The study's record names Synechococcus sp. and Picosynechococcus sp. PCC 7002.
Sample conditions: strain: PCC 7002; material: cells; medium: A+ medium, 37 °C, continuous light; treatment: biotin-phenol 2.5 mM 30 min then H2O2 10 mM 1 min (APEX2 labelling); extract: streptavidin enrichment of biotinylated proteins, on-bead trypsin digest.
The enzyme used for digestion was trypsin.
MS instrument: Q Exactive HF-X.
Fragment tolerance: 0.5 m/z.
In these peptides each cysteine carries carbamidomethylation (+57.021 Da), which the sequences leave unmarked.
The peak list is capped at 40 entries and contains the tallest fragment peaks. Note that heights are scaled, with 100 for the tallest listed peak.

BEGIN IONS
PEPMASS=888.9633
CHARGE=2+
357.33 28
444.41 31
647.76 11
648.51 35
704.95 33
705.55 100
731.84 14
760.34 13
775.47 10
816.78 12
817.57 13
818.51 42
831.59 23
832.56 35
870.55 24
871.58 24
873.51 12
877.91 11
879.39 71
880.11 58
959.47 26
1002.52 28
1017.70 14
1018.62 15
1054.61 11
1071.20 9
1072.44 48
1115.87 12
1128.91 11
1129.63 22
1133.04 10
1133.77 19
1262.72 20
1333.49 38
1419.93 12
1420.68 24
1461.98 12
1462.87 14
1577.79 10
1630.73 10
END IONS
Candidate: AQSDLEMIAIGGFSPLK
ID confidence: confident
Modifications: none | Elemental formula: C79H129N19O25S | Calculated mass: 1775.9128 Da | Precursor error: -0.4 ppm | Intensity explained: 61% | Backbone bonds with an ion: 10 of 16 | Protein: Sulfate adenylyltransferase (sat, B1XLP7) | Location: 44-60 | Order not fixed by the main ion series: A1-Q2, S3-L5, I8-A9, G12-F13, P15-L16
Fragment annotation: 357.33 y3 | 444.41 y4 | 648.51 y6 | 705.55 y7 | 775.47 b7 | 818.51 y8 | 870.55 b8-H2O | 880.11 precursor-H2O^2+ | 959.47 b9 | 1002.52 y10 | 1054.61 b10-H2O | 1072.44 b10 | 1129.63 b11 | 1133.77 y11 | 1262.72 y12 | 1333.49 b13 | 1420.68 b14 | 1577.79 y15 | 1630.73 b16